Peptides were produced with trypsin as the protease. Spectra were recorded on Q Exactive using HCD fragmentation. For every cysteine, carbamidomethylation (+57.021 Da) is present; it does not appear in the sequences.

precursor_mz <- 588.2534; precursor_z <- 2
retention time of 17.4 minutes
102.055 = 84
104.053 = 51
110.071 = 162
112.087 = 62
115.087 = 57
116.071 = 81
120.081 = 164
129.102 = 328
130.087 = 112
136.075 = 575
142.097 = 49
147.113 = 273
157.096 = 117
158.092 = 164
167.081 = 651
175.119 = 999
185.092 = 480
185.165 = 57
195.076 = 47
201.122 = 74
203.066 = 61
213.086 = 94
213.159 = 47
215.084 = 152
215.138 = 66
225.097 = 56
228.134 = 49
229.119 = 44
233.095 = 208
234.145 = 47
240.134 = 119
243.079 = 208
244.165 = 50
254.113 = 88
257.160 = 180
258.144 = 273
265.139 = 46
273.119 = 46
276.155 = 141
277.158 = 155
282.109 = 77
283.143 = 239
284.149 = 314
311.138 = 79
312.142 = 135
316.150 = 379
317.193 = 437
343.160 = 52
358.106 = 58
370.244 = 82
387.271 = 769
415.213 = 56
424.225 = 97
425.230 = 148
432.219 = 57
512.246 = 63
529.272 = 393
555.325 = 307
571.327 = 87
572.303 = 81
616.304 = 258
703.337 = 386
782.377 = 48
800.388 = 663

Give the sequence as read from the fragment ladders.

With m/z 588.2534 and charge 2+, the precursor has a neutral mass of 1174.492 Da.

The y-ion series, read from the C-terminus, with a start of 19.018 (water plus a proton):
y1 175.119: +156.101 = R
y3 317.193: +142.074 = tentatively A + A
y4 432.219: +115.026 = D
y5 529.272: +97.053 = P
y6 616.304: +87.032 = S
y7 703.337: +87.033 = S
y8 800.388: +97.051 = P
How far from the last y ion to MH+? 375.11 = a stretch of undetermined residues

That gives (375.11 Da)PSSPD(142.074 Da)R; these steps do not settle the rest.

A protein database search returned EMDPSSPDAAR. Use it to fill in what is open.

375.11 Da is EMD, whose residues add up to 375.110.
142.074 Da is AA, whose residues add up to 142.074.
Its calculated mass is 1174.492 Da, and the precursor gives 1174.492.

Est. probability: 0.99
Annotation: 175.119 y1; 800.388 y8; 317.193 y3; 529.272 y5; 703.337 y7; 616.304 y6; 233.095 a2; 243.079 b2-H2O; 158.092 y1-NH3; 102.055 a1; 512.246 y5-NH3; 112.087 imm R-NH3; 358.106 b3-H2O; 432.219 y4; 104.053 imm M; 782.377 y8-H2O; 265.139 y5++